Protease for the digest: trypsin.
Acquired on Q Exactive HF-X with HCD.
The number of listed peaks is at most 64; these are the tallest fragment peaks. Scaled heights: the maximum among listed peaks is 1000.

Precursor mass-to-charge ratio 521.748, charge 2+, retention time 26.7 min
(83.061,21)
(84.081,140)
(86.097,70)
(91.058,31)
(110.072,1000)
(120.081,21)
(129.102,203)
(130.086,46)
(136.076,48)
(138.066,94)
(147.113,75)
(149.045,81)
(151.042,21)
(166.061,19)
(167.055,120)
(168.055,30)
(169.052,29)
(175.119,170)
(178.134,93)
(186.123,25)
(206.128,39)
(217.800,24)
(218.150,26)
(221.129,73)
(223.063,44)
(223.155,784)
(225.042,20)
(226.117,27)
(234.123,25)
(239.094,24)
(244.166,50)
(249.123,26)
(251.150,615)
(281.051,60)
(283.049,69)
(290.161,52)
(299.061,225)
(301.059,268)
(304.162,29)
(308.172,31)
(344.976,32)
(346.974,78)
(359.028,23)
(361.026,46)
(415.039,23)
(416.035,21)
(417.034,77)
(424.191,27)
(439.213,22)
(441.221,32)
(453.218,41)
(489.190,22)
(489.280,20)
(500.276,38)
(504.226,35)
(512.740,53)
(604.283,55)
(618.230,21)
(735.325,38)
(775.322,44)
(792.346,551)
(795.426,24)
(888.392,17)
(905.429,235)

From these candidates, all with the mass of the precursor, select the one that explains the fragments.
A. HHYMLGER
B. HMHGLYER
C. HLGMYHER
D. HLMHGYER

Answer: C (HLGMYHER).

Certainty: 99%
Fragment matches: immonium L/I 86.097; immonium H 110.072; immonium Y 136.076; y_1 175.119; a_2 223.155; b_2 251.150; b_3-H2O 290.161; y_2 304.162; b_3 308.172; y_3-NH3 424.191; b_4 439.213; y_3 441.221; y_7++ 453.218; GMYH internal 489.190; precursor-H2O++ 512.740; y_4 604.283; y_5 735.325; y_6-NH3 775.322; y_6 792.346; y_7 905.429